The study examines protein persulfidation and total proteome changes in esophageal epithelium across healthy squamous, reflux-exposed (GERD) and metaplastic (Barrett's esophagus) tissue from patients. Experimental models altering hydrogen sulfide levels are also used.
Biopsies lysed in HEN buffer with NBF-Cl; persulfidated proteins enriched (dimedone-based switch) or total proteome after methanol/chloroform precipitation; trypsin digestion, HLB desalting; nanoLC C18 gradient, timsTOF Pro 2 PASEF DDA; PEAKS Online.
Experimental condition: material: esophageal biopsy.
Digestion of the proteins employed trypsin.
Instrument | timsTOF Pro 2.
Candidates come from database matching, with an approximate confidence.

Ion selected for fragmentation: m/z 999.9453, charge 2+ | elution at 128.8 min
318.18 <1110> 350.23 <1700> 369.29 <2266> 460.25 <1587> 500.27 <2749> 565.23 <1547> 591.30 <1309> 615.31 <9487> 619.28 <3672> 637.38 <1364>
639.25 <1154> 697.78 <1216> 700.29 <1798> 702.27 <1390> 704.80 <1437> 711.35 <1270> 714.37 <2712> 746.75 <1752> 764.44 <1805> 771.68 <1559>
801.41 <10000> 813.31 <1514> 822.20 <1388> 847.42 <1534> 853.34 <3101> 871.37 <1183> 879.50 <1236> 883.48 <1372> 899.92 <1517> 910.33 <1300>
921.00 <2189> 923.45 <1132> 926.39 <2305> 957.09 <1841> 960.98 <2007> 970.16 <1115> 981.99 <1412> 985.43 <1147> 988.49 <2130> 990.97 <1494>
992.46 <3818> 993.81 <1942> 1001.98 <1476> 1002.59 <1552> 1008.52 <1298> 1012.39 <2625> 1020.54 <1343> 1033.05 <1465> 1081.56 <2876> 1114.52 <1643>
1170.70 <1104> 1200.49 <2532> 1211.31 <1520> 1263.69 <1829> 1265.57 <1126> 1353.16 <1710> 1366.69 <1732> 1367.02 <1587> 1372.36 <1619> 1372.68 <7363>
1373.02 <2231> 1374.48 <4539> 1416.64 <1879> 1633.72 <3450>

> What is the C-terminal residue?
R (arginine).

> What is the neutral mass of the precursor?
Multiplying (m/z − 1.00728) by 2 gives a neutral mass of 1997.876 Da.

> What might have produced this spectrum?
FLGWDDDYWSVDPLDR
Certainty: confident, 99%
Lower-ranked matches: none in contention

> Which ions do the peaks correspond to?
| m/z | ion |
|---|---|
| 318.18 | b3 |
| 500.27 | y4 |
| 615.31 | y5 |
| 619.28 | b5 |
| 714.37 | y6 |
| 801.41 | y7 |
| 926.39 | y15 2+ |
| 1012.39 | b8 |
| 1265.57 | y10 |

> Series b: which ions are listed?
b3, b5 and b8.

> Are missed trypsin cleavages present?
Missed cleavages: none.